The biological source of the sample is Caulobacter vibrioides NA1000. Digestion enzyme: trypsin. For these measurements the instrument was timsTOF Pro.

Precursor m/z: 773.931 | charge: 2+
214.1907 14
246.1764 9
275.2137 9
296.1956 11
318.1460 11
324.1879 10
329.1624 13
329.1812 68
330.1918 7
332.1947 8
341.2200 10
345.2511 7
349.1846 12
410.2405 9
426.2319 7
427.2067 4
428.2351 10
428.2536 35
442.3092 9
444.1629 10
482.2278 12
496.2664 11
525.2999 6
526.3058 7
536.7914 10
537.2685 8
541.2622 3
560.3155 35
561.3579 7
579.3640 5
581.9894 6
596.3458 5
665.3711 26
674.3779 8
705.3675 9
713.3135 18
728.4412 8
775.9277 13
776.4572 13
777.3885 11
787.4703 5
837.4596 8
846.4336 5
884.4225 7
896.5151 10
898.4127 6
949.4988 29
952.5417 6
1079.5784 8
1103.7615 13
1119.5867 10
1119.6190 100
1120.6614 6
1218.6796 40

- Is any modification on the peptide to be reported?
  None to report.

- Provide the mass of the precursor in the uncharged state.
  1545.847 Da, the result of (m/z minus 1.00728) times 2.

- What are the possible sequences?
  1) SLQVPAGSLDHPVVK [firm, 99%]

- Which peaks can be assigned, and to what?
  246.18 y2
296.20 PVV internal
329.18 b3
341.22 LQV internal
345.25 y3
410.24 b4-H2O
428.25 b4
442.31 y4
525.30 b5
541.26 PAGSLD internal
560.32 y11^2
579.36 y5
596.35 b6
665.37 y13-NH3^2
1119.62 y11
1218.68 y12

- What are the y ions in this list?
  y2, y3, y4, y5, y11 and y12.